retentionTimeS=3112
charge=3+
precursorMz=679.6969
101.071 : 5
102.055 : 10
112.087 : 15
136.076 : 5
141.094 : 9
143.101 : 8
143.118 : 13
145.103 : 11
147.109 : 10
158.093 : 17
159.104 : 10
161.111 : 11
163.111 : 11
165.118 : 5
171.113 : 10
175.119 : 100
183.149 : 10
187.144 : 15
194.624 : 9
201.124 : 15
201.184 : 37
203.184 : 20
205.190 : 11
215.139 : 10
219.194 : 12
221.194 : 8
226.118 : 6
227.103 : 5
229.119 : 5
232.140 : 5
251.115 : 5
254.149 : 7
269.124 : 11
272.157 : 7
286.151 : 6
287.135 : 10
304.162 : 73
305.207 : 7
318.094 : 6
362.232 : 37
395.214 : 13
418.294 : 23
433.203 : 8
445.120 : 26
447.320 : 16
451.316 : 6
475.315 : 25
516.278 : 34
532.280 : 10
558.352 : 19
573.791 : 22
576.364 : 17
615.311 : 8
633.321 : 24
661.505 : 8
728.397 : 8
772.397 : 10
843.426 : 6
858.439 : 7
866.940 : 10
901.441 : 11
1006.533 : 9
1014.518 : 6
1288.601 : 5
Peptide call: (itraq8)-GLTLSDDLERTVEER, secure, 99%
Modified residues: an iTRAQ 8-plex tag on the N-terminus
Molecular formula: C78[13C]7H145N24[15N]O32
Cleavages seen: 11 of 14
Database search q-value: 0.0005
Order not fixed by the main ion series: L4-D6, L8-E9
Interpreted peaks:
mz,ion
102.06,immonium E
112.09,immonium R-17
158.09,y1-17
175.12,y1
187.14,internal-LT-28
201.12,internal-LS
215.14,internal-LT
229.12,internal-DL
286.15,y2-18
287.14,y2-17
304.16,y2
305.21,whole tag
318.09,internal-SDD
362.23,b1
395.21,y6^2+
433.20,y3
447.32,a2
475.32,b2
516.28,y8^2+
532.28,y4
558.35,b3-18
573.79,y9^2+
576.36,b3
615.31,y5-18
633.32,y5
772.40,y6-17
901.44,y7-17
1006.53,b7
1014.52,y8-17

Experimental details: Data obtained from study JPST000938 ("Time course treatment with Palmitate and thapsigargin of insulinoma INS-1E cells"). The sample originates from Rattus rattus. The proteins had been digested by trypsin. The mass spectrometer used was LTQ Orbitrap Velos, with HCD as the fragmentation method.